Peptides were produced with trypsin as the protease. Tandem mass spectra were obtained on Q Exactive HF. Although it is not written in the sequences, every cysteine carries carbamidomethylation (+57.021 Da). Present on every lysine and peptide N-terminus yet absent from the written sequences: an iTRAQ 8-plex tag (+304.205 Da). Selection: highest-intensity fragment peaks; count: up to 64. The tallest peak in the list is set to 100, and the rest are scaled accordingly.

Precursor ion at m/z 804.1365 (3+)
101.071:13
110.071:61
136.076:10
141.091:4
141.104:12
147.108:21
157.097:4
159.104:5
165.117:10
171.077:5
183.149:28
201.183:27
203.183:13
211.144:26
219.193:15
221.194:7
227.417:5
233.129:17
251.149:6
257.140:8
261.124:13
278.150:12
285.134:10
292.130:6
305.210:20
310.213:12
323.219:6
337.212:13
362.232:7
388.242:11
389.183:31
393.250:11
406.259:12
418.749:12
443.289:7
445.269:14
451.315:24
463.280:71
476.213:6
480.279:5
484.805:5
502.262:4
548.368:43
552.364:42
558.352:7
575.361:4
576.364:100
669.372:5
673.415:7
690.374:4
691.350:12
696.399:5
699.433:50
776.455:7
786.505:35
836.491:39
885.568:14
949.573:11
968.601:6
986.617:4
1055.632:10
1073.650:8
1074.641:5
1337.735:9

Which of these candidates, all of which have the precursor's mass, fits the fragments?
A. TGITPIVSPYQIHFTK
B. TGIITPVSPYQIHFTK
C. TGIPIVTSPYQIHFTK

C
The b and y ions that match come to 13 for A, 13 for B and 15 for C.

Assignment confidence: firm, 99%
Peak annotations: y1 (451.315); y2 (552.364); y3 (699.433); y4 (836.491); y4++ (418.749); y5 (949.573); y8++ (669.372); b1 (406.259); b2 (463.280); b3 (576.364); b4 (673.415); b5 (786.505); b6 (885.568); b7 (986.617); b8 (1073.650); b2-H2O (445.269); b3-H2O (558.352); b7-H2O (968.601); b8-H2O (1055.632); a3 (548.368); int IP-CO (183.149); int IP (211.144); int PY-CO (233.129); int IH (251.149); int HF-CO (257.140); int PY (261.124); int HF (285.134); int YQ (292.130); int PIV (310.213); int PYQ (389.183); int SPYQ (476.213); int PYQI (502.262); imm. Q (101.071); imm. H (110.071); imm. Y (136.076); whole tag (305.210)